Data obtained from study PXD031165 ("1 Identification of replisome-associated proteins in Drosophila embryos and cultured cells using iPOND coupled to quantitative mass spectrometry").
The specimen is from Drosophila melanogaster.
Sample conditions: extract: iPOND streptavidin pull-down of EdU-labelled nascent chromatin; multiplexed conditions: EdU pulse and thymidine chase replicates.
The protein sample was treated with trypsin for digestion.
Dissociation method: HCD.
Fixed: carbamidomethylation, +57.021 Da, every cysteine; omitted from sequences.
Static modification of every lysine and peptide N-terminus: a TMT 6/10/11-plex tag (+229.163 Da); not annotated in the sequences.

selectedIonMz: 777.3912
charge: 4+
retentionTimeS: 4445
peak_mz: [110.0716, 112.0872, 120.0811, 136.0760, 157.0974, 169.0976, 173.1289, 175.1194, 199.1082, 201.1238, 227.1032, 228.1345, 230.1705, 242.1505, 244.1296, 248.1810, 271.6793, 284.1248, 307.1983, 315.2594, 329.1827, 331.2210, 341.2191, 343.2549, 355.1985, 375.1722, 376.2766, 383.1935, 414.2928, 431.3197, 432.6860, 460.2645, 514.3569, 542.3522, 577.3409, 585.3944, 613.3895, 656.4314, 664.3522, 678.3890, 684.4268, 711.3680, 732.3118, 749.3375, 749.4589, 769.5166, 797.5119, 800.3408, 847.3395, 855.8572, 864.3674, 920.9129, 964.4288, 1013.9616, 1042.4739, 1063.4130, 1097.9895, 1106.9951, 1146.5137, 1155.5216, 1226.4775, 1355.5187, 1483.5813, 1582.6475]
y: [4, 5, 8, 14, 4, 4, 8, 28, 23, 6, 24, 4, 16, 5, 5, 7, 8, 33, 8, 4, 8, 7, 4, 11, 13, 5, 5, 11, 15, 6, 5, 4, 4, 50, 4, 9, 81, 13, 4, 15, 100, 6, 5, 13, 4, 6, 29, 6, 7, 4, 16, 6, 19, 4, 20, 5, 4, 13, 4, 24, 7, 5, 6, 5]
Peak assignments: 684.4268: b5; 613.3895: b4; 542.3522: b3; 284.1248: internal-PEG; 797.5119: b6; 175.1194: y1; 227.1032: internal-PE; 1155.5216: y19++; 199.1082: internal-PE-CO; 1042.4739: y17++; 964.4288: y15++; 230.1705: intact tag; 864.3674: y6; 414.2928: b2; 136.0760: imm Y; 749.3375: y5; 1106.9951: y18++; 656.4314: a5; 343.2549: b1; 383.1935: internal-PEGV; 585.3944: a4; 173.1289: internal-SL-CO; 329.1827: internal-SLQ; 331.2210: y2; 1226.4775: y9-NH3; 847.3395: y6-NH3; 201.1238: internal-SL; 800.3408: y12++; 769.5166: a6; 920.9129: y14++; 1483.5813: y11-NH3; 1063.4130: y8-NH3; 732.3118: y5-NH3; 244.1296: internal-GVS; 112.0872: imm R-NH3; 1355.5187: y10-NH3; 432.6860: y6++; 242.1505: internal-LQ; 1582.6475: y12-NH3; 375.1722: y5++; 514.3569: a3; 228.1345: internal-QV; 855.8572: y13-NH3++; 1013.9616: y16++; 1097.9895: y18-H2O++; 315.2594: a1; 157.0974: internal-GV; 460.2645: y3; 1146.5137: y19-H2O++; 341.2191: internal-LQV
Putative IDs:
  LAQAALPEGVSLQVQEYTDDCEERR - 99%
Modified residues: only the fixed ones | Monoisotopic mass: 3105.5240 Da | Precursor error: +3.8 ppm | Bonds covered: 17 of 24 | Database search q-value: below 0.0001 | Observed mass: 3105.536 Da | Residues the ladder does not order: L12-Q13, V14-D19, C21-E22